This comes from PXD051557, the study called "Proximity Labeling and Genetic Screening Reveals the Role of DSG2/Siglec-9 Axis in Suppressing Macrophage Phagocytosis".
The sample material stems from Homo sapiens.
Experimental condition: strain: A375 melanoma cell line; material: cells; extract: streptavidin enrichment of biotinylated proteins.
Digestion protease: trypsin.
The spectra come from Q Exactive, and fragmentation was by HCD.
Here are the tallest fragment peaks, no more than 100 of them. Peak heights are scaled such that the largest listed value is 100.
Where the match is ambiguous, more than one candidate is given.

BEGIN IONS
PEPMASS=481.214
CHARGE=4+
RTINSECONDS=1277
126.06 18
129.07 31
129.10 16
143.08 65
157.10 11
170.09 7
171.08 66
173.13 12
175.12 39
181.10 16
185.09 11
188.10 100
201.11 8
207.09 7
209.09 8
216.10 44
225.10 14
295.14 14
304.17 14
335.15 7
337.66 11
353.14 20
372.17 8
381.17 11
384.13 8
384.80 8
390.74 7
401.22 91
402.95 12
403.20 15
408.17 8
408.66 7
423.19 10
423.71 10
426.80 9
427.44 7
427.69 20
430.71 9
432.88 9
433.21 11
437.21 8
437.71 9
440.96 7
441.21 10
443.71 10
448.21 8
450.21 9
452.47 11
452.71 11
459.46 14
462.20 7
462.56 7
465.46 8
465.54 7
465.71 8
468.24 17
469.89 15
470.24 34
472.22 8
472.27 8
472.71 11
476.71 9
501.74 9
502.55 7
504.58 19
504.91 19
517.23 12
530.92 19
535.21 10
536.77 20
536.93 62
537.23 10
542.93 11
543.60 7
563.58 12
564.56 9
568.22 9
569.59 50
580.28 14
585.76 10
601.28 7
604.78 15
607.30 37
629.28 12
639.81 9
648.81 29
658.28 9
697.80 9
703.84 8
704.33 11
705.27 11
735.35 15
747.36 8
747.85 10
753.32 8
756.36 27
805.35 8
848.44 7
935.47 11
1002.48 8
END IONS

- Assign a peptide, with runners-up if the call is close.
  NTPSQHSHSIQHS(+79.97)PER (confidence 0.99)

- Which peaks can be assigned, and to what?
  157.10	int. PS-CO
175.12	y1
185.09	int. PS
188.10	a2
201.11	y3++
207.09	int. HS-H2O
216.10	b2
225.10	int. HS
295.14	b3-H2O
304.17	y2
353.14	y5++
401.22	y3
408.17	y6-H2O++
408.66	y6-NH3++
427.44	y14++++
450.21	int. PSQH
465.54	y11+++
468.24	y8-H3PO4++
470.24	y4-H3PO4
476.71	parent-H2O++++
517.23	y8++
536.77	y9-H3PO4++
537.23	y13+++
568.22	y4
569.59	y14+++
580.28	y10-H3PO4++
585.76	y9++
607.30	y5-H3PO4
629.28	y10++
648.81	y11-H3PO4++
697.80	y11++
705.27	y5
735.35	y6-H3PO4
753.32	y12-NH3++
756.36	y13-H3PO4++
805.35	y13++
848.44	y7-H3PO4
935.47	y8-H3PO4